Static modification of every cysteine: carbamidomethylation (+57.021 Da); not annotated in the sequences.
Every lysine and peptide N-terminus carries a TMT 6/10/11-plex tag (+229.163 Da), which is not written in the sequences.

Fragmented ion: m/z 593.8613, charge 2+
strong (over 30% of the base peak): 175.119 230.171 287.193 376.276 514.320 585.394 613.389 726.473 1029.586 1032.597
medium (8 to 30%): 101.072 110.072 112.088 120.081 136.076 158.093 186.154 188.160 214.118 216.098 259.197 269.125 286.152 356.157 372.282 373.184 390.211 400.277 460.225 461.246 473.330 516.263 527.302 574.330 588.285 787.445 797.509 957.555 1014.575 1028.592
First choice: GINVIASQR
Chance of being right: 0.99
Modifications: only the fixed ones
Elemental formula: C48[13C]4H92N15[15N]O15
Calculated monoisotopic mass: 1185.7033 Da
Matched intensity: 67%
From protein: Titin (Ttn, A2ASS6)
Protein positions: 8793-8801
Species: Mus musculus
Precursor neutral mass: 1185.708 Da
Stretches of unproven order: S7-Q8
Labelled peaks: 175.119 y1 | 390.211 y3 | 461.246 y4 | 574.330 y5 | 787.445 y7 | 287.193 b1 | 400.277 b2 | 514.320 b3 | 613.389 b4 | 726.473 b5 | 797.509 b6 | 158.093 y1-17 | 286.152 y2-17 | 373.184 y3-17 | 259.197 a1 | 372.282 a2 | 585.394 a4 | 214.118 int(NV) | 216.098 int(SQ) | 101.072 imm Q | 112.088 imm R-17 | 230.171 cleaved tag

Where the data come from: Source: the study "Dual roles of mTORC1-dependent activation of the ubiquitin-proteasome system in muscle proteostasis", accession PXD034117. The origin of the sample is Mus musculus. Sample conditions: material: skeletal muscle. For digestion, trypsin was used. The mass spectrometer was Q Exactive HF.